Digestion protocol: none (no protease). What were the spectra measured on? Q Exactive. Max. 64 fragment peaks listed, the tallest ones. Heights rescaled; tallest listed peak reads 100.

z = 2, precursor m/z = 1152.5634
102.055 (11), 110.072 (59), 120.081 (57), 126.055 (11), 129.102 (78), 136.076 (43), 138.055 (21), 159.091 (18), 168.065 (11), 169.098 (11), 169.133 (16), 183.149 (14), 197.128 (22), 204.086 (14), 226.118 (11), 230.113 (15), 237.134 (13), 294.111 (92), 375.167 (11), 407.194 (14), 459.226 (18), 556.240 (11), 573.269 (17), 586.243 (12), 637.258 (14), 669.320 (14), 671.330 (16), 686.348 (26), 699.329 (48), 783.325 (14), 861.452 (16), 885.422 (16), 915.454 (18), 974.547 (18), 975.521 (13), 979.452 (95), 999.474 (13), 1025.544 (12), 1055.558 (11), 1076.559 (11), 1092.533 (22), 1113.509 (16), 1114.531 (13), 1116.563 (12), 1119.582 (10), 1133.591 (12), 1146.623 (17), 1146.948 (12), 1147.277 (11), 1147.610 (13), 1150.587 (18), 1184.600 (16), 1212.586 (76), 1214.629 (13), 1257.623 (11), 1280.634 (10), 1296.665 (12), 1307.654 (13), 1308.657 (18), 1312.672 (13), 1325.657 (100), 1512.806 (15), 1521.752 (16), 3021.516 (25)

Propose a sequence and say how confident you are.
MGYPHISVNNVLPVFDNLM(ox)Q, 99%

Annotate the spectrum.
110.072	H immonium
120.081	F immonium
136.076	Y immonium
169.133	int PV-CO
197.128	int PV
230.113	y2-CH4SO
294.111	y2
375.167	int NLM(ox)
407.194	y3
459.226	int PVFD
573.269	int PVFDN
586.243	b5
671.330	a6
686.348	int PVFDNL
699.329	b6
783.325	y6
885.422	b8
915.454	y8-CH4SO
979.452	y8
999.474	b9
1092.533	y9
1113.509	b10
1212.586	b11
1307.654	b12-H2O
1308.657	b12-NH3
1325.657	b12

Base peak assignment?
m/z 1325.657 = b12; the first 12 residues (MGYPHISVNNVL), charge 1+.

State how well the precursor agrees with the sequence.
Error in ppm: +1.9 (calculated m/z 1152.5612).

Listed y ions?
y2, y3, y6, y8 and y9.

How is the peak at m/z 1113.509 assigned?
The ion b10 gives the peak at m/z 1113.509; it corresponds to the first 10 residues (MGYPHISVNN), charge 1+.